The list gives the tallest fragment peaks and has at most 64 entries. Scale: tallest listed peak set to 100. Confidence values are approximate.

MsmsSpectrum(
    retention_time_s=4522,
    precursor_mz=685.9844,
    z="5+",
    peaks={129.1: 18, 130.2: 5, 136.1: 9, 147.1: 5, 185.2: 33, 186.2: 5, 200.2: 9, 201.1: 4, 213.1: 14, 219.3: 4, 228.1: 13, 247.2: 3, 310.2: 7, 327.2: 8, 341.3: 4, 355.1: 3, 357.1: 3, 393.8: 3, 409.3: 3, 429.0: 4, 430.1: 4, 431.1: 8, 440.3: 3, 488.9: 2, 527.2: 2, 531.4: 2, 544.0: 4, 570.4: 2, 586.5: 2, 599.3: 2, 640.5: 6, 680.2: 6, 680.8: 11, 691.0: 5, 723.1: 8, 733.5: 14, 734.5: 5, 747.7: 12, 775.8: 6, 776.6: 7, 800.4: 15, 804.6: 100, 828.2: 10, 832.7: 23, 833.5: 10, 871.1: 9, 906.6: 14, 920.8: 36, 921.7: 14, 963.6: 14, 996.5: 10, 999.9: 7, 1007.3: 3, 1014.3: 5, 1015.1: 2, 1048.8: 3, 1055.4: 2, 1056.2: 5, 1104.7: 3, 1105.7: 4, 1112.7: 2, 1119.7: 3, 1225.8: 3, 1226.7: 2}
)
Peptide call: VLNIVKPNVGHFRELYESILQKDPQVVYK 0.99
Modifications: none
Molecular formula: C159H253N41O43
Theoretical neutral mass: 3424.8871 Da
Share of listed intensity explained: 30%
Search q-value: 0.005
Protein match: Phosphatidate cytidylyltransferase, mitochondrial (Tamm41, Q3TUH1)
Precursor neutral mass: 3424.886 Da
Order not fixed by the main ion series: V1-L2, P7-S18, Q21-D23, P24-V26, V27-Y28
Fragment ions: y1-H2O = 129.1; immonium Y = 136.1; y1 = 147.1; a2 = 185.2; b2 = 213.1; b3 = 327.2; y3 = 409.3; b4 = 440.3; y6 = 733.5; y6 iso1 = 734.5; y23+++ = 920.8; y24+++ = 963.6; b18++ = 1048.8; y9 = 1104.7

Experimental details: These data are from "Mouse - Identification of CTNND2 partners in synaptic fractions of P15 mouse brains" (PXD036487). organism=Mus musculus. The sample: strain: Swiss; material: brain synaptic membrane fraction; time: postnatal day 15. Proteins were subjected to digestion with trypsin. MS/MS on Orbitrap Fusion, fragmentation by HCD. The fragment scans are low resolution (about ±0.5 m/z).